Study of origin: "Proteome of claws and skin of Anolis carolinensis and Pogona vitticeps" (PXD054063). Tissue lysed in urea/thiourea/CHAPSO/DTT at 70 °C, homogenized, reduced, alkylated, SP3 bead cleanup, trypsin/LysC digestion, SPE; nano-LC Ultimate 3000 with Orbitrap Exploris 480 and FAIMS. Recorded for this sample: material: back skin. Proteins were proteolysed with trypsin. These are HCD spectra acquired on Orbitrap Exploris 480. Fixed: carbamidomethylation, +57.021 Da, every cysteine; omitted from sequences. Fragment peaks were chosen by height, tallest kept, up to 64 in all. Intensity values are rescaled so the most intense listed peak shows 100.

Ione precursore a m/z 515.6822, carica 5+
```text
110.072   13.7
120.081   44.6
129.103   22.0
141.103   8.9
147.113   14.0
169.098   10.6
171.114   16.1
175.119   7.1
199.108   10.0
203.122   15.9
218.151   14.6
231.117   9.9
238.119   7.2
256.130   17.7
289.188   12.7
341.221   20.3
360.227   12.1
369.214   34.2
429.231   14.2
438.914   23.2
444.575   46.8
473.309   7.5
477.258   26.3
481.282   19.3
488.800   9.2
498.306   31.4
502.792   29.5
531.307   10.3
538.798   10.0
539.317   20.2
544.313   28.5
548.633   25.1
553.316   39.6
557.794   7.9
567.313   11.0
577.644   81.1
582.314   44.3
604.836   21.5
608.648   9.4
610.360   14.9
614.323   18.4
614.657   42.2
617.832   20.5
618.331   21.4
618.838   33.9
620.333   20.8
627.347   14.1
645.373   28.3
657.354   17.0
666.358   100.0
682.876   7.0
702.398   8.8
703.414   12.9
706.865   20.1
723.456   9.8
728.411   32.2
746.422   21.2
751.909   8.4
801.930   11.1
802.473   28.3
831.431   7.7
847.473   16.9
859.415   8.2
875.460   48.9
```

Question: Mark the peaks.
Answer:
y1+ 147.113
y2+ 218.151
y3+ 289.188
y4+ 360.227
y5+ 473.309
y7+ 723.456
y9++ 481.282
y10++ 538.798
y11++ 582.314
y12++ 617.832
y13++ 666.358
y13+++ 444.575
y16++ 801.930
y17+++ 567.313
b4+ 498.306
b5+ 645.373
b6+ 746.422
b7+ 875.460
y1-H2O+ 129.103
y13-H2O++ 657.354
b2-NH3++ 120.081
b6-H2O+ 728.411
b7-H2O++ 429.231
a7+ 847.473
PA-CO internal 141.103
PA internal 169.098
GL internal 171.114
PT internal 199.108
PTG-H2O internal 238.119
PTG internal 256.130
PTGL internal 369.214
Imm-H 110.072
y12++ iso1 618.331

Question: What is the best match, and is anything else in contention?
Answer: VRLEFTEPTGLPASDTHLHLAAAK [99%]